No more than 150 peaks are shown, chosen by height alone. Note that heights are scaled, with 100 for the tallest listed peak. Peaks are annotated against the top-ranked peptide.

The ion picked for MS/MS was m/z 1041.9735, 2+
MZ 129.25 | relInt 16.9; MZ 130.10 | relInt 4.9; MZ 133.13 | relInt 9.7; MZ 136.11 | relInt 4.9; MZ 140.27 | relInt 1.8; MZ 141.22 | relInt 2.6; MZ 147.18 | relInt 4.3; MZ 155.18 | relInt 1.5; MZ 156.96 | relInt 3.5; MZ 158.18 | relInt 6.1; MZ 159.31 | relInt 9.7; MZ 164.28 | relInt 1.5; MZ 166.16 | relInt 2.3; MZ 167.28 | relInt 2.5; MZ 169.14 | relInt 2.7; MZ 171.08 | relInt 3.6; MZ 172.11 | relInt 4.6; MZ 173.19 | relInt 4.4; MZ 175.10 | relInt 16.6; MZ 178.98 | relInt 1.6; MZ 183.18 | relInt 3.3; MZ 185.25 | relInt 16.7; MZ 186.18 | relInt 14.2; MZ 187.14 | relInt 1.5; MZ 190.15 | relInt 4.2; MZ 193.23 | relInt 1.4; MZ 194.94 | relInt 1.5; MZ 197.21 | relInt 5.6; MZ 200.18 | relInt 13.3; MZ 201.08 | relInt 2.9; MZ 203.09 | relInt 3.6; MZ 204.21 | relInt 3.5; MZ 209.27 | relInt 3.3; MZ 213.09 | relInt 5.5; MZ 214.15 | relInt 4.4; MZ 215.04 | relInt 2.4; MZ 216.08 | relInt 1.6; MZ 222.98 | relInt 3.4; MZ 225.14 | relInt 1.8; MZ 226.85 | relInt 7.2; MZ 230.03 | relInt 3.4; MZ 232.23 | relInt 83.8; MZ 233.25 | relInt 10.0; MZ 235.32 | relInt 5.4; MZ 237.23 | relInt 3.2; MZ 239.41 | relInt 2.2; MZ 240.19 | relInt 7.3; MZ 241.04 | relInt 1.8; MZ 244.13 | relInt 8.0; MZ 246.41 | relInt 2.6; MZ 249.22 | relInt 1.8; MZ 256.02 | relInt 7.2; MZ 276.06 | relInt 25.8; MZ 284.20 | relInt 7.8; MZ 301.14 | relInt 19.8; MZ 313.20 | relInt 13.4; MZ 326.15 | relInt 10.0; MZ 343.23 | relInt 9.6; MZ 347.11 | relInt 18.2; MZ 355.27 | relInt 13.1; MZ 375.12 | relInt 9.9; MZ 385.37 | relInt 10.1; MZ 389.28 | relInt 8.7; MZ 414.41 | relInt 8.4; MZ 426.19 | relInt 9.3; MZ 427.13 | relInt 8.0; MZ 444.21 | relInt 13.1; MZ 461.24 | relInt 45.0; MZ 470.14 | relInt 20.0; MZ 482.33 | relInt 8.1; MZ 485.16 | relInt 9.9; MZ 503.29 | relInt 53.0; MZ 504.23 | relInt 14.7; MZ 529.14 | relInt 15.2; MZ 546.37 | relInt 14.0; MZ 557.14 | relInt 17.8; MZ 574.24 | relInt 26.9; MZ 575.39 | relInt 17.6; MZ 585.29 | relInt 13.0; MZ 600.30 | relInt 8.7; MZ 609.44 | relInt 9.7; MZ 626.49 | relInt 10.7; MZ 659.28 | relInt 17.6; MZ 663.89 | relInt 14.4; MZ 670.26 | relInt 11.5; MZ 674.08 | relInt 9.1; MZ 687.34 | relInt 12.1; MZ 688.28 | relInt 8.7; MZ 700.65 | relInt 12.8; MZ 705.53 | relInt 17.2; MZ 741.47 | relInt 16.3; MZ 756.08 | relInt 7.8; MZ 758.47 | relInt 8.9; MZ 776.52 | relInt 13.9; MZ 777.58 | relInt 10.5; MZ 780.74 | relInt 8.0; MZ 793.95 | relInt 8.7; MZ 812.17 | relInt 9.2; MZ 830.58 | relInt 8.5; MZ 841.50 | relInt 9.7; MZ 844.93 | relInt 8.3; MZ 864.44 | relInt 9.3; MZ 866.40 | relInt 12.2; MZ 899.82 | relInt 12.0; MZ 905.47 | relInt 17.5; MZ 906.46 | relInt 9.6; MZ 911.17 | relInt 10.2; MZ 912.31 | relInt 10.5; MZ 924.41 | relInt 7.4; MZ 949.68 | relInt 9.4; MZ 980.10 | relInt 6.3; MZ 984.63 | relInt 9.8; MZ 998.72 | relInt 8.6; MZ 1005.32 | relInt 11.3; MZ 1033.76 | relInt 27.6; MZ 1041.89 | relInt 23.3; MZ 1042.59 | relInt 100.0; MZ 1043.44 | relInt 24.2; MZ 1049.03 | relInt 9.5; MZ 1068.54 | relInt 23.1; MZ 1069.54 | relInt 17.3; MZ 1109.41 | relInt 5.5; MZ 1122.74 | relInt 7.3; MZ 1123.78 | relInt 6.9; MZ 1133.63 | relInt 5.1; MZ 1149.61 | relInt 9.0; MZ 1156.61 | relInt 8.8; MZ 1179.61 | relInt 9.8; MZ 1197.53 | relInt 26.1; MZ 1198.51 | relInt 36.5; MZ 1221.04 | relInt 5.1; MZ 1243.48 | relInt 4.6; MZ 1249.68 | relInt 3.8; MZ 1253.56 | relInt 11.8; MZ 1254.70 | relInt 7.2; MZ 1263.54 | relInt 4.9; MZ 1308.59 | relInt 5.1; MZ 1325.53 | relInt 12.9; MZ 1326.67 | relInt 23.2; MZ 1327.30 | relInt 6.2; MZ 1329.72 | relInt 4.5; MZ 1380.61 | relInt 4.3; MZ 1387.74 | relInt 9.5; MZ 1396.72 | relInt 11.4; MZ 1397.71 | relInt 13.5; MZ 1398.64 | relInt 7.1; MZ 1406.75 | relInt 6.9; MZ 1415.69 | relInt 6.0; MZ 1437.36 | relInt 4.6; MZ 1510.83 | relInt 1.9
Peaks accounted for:
mz,ion
175.10,y1 +R
232.23,y2 +G
347.11,y3 +D
503.29,y5 +GV
776.52,y8 +ASD
905.47,y9 +E
1068.54,y10 +Y
1197.53,y11 +E
1325.53,y12 +K
1396.72,y13 +A
812.17,y15++ +LL
949.68,y17++ +C[Carbamidomethyl]D
186.18,b2 +NA
461.24,b4 +C[Carbamidomethyl]D
574.24,b5 +L
687.34,b6 +L
758.47,b7 +A
600.30,y6-H2O
1308.59,y12-NH3
169.14,b2-NH3
444.21,b4-NH3
670.26,b6-NH3
546.37,a5
659.28,a6
136.11,imm Y
504.23,y5 iso1
906.46,y9 iso1
1069.54,y10 iso1
Proposed peptides:
1. NAC[Carbamidomethyl]DLLAKEYEASDGVDGR - 0.99
PTMs: carbamidomethylation on C3 | Theoretical neutral mass: 2081.9324 Da | Precursor mass error: +0.0 ppm | Explained intensity: 31% | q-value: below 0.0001 | From protein: Transaldolase (tal, A0QWX9) | Residues: 89-107 | Measured neutral mass: 2081.932 Da

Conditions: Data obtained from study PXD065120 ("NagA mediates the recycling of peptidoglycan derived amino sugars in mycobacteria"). Taxonomy: Mycolicibacterium smegmatis. Recorded for this sample: material: whole cells; medium: Middlebrook 7H9; time: mid-exponential phase (OD600 0.8); genotype: wild type. Peptides were generated by digestion with trypsin. Which instrument? Orbitrap Fusion. Fragment masses are of low resolution, good to about 0.5 m/z.